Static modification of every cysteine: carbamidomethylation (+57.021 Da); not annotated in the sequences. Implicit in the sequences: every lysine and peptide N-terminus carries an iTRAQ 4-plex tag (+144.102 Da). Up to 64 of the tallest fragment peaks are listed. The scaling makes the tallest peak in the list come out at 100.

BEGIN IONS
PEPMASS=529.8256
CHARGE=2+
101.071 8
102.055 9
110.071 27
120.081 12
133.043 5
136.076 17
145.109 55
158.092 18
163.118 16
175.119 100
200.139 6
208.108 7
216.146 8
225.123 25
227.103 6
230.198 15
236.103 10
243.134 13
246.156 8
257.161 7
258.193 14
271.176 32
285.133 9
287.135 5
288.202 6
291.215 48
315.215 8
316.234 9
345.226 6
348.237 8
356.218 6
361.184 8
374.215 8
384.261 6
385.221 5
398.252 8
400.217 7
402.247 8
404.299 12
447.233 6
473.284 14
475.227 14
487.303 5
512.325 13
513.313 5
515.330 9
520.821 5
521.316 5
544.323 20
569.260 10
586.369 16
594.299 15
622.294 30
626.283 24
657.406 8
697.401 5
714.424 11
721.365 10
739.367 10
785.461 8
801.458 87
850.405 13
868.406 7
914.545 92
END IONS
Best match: LSQALQVR - 0.99
Modified residues: only the fixed ones | Molecular formula: C43[13C]3H83N14[15N]O13 | Theoretical neutral mass: 1057.6366 Da | Matched intensity: 42% | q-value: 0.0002 | Source protein: Rab GTPase-binding effector protein 2 (Rabep2, Q91WG2) | Neutral mass: 1057.637 Da | Residues the ladder does not order: none
Ion assignments: 101.071 [immonium Q], 145.109 [whole tag], 158.092 [y1-NH3], 175.119 [y1], 230.198 [a1], 257.161 [y2-NH3], 258.193 [b1], 287.135 [int(SQA)], 345.226 [b2], 385.221 [y3-NH3], 400.217 [int(SQAL)], 402.247 [y3], 473.284 [b3], 515.330 [y4], 520.821 [precursor-H2O++], 521.316 [precursor-NH3++], 544.323 [b4], 586.369 [y5], 657.406 [b5], 697.401 [y6-NH3], 714.424 [y6], 785.461 [b6], 801.458 [y7]

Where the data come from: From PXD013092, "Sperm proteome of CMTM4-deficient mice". The material is from Mus musculus. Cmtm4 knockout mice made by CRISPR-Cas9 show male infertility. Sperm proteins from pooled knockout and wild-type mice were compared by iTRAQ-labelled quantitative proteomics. Recorded for this sample: material: sperm; itraq mix: Cmtm4 knockout and wild type. Digestion of the proteins employed trypsin. Tandem mass spectra were obtained on Q Exactive.